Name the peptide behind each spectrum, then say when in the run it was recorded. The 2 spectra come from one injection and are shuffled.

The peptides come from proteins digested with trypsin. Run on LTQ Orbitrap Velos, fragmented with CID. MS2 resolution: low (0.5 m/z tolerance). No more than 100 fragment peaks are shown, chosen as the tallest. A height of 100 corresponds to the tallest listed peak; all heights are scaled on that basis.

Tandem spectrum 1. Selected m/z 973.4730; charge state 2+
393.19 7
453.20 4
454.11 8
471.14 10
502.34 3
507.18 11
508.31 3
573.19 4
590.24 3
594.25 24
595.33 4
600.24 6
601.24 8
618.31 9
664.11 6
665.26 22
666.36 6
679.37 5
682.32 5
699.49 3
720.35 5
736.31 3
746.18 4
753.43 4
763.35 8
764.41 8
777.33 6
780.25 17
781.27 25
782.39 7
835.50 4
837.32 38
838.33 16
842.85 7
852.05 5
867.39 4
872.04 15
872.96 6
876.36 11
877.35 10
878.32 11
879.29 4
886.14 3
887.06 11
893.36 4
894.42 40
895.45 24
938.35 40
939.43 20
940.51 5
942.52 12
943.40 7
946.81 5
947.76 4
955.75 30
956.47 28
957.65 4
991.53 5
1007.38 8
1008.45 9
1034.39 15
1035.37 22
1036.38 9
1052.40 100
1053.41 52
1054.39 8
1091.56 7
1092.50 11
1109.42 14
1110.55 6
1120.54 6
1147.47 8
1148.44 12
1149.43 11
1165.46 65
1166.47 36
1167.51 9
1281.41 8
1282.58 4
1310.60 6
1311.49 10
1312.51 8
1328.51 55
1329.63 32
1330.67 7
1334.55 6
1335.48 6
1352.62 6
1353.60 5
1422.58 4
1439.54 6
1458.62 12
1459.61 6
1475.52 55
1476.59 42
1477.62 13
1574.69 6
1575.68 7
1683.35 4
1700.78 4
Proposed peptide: GVSQVFYLNTGDASNFAR
Confidence in the match: almost certain, 99%
Peak labels:
m/z 393.19: y3
m/z 453.20: b5-H2O
m/z 454.11: b5-NH3
m/z 471.14: b5
m/z 507.18: y4
m/z 508.31: y4 iso1
m/z 590.24: a6
m/z 594.25: y5
m/z 595.33: y5 iso1
m/z 600.24: b6-H2O
m/z 601.24: b6-NH3
m/z 618.31: b6
m/z 665.26: y6
m/z 666.36: y6 iso1
m/z 753.43: a7
m/z 780.25: y7
m/z 781.27: b7
m/z 782.39: b7 iso1
m/z 837.32: y8
m/z 838.33: y8 iso1
m/z 876.36: b8-H2O
m/z 894.42: b8
m/z 938.35: y9
m/z 939.43: y9 iso1
m/z 1008.45: b9
m/z 1034.39: y10-H2O
m/z 1035.37: y10-NH3
m/z 1036.38: y10-NH3 iso1
m/z 1052.40: y10
m/z 1053.41: y10 iso1
m/z 1091.56: b10-H2O
m/z 1092.50: b10-NH3
m/z 1109.42: b10
m/z 1110.55: b10 iso1
m/z 1147.47: y11-H2O
m/z 1148.44: b11-H2O or y11-NH3
m/z 1165.46: y11
m/z 1281.41: b12
m/z 1282.58: b12 iso1
m/z 1310.60: y12-H2O
m/z 1311.49: y12-NH3
m/z 1312.51: y12-NH3 iso1
m/z 1328.51: y12
m/z 1329.63: y12 iso1
m/z 1334.55: b13-H2O
m/z 1352.62: b13
m/z 1353.60: b13 iso1
m/z 1422.58: b14-NH3
m/z 1439.54: b14
m/z 1458.62: y13-NH3
m/z 1459.61: y13-NH3 iso1
m/z 1475.52: y13
m/z 1476.59: y13 iso1
m/z 1574.69: y14
m/z 1700.78: b16
Elution time: 62.9 minutes

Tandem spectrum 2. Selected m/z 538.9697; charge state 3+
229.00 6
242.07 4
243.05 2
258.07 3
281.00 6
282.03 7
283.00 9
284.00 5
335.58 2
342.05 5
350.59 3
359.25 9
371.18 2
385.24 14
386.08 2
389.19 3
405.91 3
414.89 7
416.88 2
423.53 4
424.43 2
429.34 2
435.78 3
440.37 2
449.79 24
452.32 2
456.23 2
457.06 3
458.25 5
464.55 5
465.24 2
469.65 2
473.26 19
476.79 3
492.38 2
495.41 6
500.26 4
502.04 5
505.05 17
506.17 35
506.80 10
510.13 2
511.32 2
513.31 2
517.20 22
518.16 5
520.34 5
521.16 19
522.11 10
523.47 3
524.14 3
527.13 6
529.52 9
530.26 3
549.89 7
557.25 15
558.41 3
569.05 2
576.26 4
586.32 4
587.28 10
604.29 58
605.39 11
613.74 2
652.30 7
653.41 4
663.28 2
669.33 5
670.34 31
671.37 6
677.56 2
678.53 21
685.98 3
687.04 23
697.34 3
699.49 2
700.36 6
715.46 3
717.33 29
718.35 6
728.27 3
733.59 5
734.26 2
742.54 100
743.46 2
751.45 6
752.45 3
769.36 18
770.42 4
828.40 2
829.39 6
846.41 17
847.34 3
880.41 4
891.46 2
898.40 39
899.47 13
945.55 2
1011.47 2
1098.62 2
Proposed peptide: LQESVIVEISKEQI
Confidence in the match: almost certain, 99%
Peak labels:
m/z 359.25: y6^2
m/z 385.24: b7^2
m/z 389.19: y3
m/z 449.79: b8^2
m/z 458.25: b4
m/z 473.26: y8^2
m/z 500.26: y4-NH3
m/z 506.17: b9^2
m/z 517.20: y4
m/z 518.16: y4 iso1
m/z 529.52: y9^2
m/z 557.25: b5
m/z 558.41: b5 iso1
m/z 587.28: y5-NH3
m/z 604.29: y5
m/z 605.39: y5 iso1
m/z 652.30: b6-H2O
m/z 670.34: b6
m/z 671.37: b6 iso1
m/z 678.53: b12^2 or y12-H2O^2
m/z 700.36: y6-NH3
m/z 717.33: y6
m/z 718.35: y6 iso1
m/z 742.54: b13^2
m/z 769.36: b7
m/z 770.42: b7 iso1
m/z 846.41: y7
m/z 847.34: y7 iso1
m/z 898.40: b8
m/z 899.47: b8 iso1
m/z 945.55: y8
m/z 1011.47: b9
m/z 1098.62: b10
Elution time: 61.9 minutes